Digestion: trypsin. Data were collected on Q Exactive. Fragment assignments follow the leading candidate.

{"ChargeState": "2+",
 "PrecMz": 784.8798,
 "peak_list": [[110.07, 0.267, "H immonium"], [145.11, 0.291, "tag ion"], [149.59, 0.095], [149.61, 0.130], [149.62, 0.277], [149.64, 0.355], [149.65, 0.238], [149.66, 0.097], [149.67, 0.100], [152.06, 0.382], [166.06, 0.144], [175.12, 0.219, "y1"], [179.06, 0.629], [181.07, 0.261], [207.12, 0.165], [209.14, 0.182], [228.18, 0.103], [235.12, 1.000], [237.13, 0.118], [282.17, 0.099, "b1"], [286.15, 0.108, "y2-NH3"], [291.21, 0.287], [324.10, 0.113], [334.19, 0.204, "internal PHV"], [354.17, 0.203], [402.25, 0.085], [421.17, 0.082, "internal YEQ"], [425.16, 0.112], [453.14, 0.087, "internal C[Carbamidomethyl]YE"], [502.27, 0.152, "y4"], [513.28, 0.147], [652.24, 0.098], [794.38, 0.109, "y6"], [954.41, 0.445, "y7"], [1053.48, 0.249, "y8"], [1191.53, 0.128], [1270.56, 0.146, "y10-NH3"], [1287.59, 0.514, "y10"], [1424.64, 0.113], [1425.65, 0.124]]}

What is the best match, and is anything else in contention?
[iTRAQ4plex]-HPHVC[Carbamidomethyl]YEQAQR (almost certain)